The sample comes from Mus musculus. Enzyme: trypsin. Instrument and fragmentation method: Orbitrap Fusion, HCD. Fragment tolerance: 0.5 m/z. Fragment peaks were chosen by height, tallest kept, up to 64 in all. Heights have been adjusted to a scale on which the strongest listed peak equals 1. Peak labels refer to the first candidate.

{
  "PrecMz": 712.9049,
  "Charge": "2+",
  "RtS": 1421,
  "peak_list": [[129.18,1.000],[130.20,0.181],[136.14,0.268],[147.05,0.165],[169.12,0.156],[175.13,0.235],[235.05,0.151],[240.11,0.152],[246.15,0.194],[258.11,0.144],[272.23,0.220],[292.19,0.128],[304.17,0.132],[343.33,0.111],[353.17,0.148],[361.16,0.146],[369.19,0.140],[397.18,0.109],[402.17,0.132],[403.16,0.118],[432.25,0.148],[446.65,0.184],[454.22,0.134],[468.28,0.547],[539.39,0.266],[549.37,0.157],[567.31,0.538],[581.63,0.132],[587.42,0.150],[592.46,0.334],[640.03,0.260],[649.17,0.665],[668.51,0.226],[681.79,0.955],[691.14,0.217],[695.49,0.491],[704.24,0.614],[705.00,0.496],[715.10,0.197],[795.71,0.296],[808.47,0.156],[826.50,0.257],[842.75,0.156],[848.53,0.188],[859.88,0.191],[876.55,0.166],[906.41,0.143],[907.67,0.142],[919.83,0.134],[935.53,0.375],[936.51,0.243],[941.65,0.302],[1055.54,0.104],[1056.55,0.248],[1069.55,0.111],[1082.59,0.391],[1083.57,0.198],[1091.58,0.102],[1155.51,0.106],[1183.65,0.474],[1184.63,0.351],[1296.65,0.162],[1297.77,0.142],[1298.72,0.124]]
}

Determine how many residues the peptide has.
A total of 12 residues.

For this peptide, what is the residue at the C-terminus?
K, that is, lysine.

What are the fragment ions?
147.05 [y_1 +K]; 587.42 [y_5]; 848.53 [y_7 +NF]; 935.53 [y_8 +S]; 468.28 [y_8++]; 1082.59 [y_9 +F]; 1183.65 [y_10 +T]; 592.46 [y_10++]; 1296.65 [y_11 +L]; 649.17 [y_11++]; 343.33 [b_3 +KLT]; 129.18 [y_1-H2O]; 549.37 [a_5]; 640.03 [b_11++ or y_11-H2O++]; 704.24 [parent-H2O++]; 936.51 [y_8 iso1]; 1083.57 [y_9 iso1]; 1184.63 [y_10 iso1]; 1297.77 [y_11 iso1]

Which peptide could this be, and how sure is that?
  KLTFSNFGNLRK [99%]

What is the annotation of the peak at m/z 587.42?
Identity of m/z 587.42: y_5 - the last 5 residues (GNLRK), charge 1+.

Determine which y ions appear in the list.
y1, y5, y7, y8, y9, y10 and y11.